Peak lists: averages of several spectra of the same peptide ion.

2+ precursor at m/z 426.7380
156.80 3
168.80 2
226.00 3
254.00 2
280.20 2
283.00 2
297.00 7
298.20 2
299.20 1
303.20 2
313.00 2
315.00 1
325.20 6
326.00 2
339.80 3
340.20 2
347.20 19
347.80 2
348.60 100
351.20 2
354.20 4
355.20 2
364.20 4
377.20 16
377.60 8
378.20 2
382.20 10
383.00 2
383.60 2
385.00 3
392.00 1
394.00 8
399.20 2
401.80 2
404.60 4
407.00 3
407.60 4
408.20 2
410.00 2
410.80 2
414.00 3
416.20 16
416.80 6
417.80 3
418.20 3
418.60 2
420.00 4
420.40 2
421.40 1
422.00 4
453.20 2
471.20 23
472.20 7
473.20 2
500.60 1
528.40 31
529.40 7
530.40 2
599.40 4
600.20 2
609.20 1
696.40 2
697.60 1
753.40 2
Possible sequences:
#1 VGPAGAPGAR (secure)
Modified residues: none
Chemical formula: C36H61N13O11
Theoretical neutral mass: 851.4613 Da
Backbone bonds with an ion: 6 of 9
What each peak is:
325.20,b4
348.60,y8(2+)
364.20,b5-H2O
377.20,y9(2+)
382.20,b5 or y4-H2O
453.20,b6
471.20,y5
472.20,y5 13C
528.40,y6
529.40,y6 13C
599.40,y7
696.40,y8

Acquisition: The sample was sourced from Danio rerio. Precursors were fragmented using CID. Expect fragment mass errors of up to 0.5 m/z.